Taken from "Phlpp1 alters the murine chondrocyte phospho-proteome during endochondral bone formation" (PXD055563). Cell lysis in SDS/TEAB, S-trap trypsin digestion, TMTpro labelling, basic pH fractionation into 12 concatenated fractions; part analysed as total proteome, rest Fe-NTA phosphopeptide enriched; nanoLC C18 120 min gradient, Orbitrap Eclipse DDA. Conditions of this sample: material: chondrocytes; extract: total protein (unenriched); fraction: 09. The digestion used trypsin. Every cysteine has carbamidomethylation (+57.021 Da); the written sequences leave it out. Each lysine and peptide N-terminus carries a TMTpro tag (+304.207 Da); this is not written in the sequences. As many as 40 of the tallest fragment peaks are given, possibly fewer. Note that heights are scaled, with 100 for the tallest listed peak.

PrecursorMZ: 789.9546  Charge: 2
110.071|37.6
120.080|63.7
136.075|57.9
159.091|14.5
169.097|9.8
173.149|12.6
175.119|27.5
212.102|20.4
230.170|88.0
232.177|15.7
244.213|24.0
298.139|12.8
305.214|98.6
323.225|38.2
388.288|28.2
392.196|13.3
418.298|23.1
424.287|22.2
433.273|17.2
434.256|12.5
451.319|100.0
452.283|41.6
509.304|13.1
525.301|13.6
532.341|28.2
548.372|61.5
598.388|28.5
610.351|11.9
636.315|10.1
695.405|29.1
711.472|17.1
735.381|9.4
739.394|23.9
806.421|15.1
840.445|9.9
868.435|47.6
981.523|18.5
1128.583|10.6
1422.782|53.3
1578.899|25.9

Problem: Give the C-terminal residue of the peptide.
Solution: Lysine, symbol K.

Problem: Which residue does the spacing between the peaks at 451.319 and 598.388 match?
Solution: gap=147.069; residue=phenylalanine (F); residue mass=147.068

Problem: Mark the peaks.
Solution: y1 (451.319), y2 (598.388), y3 (711.472), b1 (452.283), b2 (509.304), b3 (610.351), b4 (739.394), b5 (868.435), b6 (981.523), b7 (1128.583), a1 (424.287), a5 (840.445), p (1578.899), Imm-F (120.080), tag ion (305.214)

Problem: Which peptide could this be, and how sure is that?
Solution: FGTEELFK [almost certain]

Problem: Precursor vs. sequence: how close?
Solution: Calc. m/z 789.9548, error -0.2 ppm.

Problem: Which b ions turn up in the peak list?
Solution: b1, b2, b3, b4, b5, b6 and b7.

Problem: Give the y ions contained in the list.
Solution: y1, y2 and y3.

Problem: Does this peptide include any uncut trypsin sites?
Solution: Zero.